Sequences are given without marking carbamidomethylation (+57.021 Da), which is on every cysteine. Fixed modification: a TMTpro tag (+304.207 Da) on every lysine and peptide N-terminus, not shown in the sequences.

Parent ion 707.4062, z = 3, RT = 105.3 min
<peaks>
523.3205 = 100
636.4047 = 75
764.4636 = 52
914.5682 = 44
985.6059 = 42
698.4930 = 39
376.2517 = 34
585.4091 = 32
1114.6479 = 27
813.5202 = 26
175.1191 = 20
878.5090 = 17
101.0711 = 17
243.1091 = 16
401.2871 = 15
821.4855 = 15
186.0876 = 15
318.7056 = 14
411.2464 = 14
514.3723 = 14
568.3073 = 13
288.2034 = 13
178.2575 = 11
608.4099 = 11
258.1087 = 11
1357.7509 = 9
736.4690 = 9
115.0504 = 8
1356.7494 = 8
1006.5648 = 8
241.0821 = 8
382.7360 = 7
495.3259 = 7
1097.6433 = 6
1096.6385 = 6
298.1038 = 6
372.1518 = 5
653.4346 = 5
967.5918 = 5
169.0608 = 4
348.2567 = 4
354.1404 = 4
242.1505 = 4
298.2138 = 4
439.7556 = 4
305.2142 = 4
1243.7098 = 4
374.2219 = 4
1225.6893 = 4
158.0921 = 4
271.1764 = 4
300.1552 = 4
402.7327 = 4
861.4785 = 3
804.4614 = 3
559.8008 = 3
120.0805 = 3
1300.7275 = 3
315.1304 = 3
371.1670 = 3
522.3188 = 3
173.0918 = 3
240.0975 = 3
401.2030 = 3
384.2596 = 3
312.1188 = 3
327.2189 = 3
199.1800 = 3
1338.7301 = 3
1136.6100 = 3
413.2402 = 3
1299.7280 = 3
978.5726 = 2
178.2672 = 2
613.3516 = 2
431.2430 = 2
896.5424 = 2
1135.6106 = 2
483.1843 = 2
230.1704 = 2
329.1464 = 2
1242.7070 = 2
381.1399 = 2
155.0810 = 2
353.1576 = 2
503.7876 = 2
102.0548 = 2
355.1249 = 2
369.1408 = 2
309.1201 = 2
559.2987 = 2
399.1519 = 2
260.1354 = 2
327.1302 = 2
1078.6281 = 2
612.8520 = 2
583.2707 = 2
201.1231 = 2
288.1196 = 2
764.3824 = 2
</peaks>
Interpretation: AFLQGGQEATDIALLLR
P(correct): 99%
PTMs: only the fixed ones | Theoretical neutral mass: 2119.1962 Da | Explained intensity: 84% | Cleavages seen: 16 of 16 | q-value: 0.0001 | Source protein: Dynactin subunit 1 (Dctn1, O08788) | Taxon: Mus musculus | Precursor neutral mass: 2119.197 Da | Order not fixed by the main ion series: none
Matched peaks: imm. Q = 101.0711, imm. E = 102.0548, int. GG = 115.0504, imm. F = 120.0805, int. AT-H2O = 155.0810, y(1)-NH3 = 158.0921, int. AT = 173.0918, y(1) = 175.1191, int. QG = 186.0876, int. QE-H2O = 240.0975, int. LQ = 242.1505, int. QGG = 243.1091, int. QE = 258.1087, y(2)-NH3 = 271.1764, int. ATD = 288.1196, y(2) = 288.2034, int. IAL = 298.2138, int. DIA = 300.1552, whole tag = 305.2142, int. GQE = 315.1304, int. QEA = 329.1464, a(1) = 348.2567, int. QGGQ = 371.1670, int. GGQE = 372.1518, b(1) = 376.2517, y(3)-NH3 = 384.2596, int. ATDI = 401.2030, y(3) = 401.2871, int. DIAL = 413.2402, a(2) = 495.3259, y(4) = 514.3723, b(2) = 523.3205, y(5) = 585.4091, a(3) = 608.4099, y(11)-H2O++ = 612.8520, y(11)-H2O++ iso1 = 613.3516, b(3) = 636.4047, y(6) = 698.4930, a(4) = 736.4690, b(4) = 764.4636, b(5)-NH3 = 804.4614, y(7) = 813.5202, b(5) = 821.4855, b(6)-NH3 = 861.4785, b(6) = 878.5090, y(8) = 914.5682, y(9)-H2O = 967.5918, a(7) = 978.5726, y(9) = 985.6059, b(7) = 1006.5648, y(10)-H2O = 1096.6385, y(10)-H2O iso1 = 1097.6433, y(10) = 1114.6479, b(8) = 1135.6106, b(8) iso1 = 1136.6100, y(11)-NH3 = 1225.6893, y(11) = 1242.7070, y(12) = 1299.7280, y(12) iso1 = 1300.7275, y(13)-H2O = 1338.7301, y(13) = 1356.7494, y(13) iso1 = 1357.7509

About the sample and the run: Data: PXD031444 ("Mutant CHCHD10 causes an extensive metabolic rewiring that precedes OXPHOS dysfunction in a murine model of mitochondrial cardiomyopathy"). The sample was prepared from Mus musculus. Recorded for this sample: material: heart. Cleavage enzyme: trypsin. Instrument = Orbitrap Fusion Lumos; fragmentation = HCD.